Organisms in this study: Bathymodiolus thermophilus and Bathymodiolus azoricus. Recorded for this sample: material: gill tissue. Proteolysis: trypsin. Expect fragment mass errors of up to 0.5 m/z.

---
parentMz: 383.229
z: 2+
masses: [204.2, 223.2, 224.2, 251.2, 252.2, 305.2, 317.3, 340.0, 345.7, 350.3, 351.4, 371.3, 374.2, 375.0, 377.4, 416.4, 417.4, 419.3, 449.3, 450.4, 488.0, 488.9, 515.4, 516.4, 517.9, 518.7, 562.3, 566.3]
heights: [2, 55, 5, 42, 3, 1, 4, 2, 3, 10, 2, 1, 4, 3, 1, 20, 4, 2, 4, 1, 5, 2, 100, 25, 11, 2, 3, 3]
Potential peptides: {"SYVVLGK": 0.99}
Mods: none
Elemental formula: C36H60N8O10
Theoretical neutral mass: 764.4432 Da
Share of listed intensity explained: 86%
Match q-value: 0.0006
Residues the ladder does not order: S1-Y2, G6-K7
Assigned peaks: 515.4 y5 | 223.2 a2 | 251.2 b2 | 516.4 y5 isotope | 416.4 y4 | 350.3 b3 | 417.4 y4 isotope | 374.2 precursor-H2O++ | 317.3 y3 | 449.3 b4 | 562.3 b5 | 204.2 y2 | 351.4 b3 isotope | 450.4 b4 isotope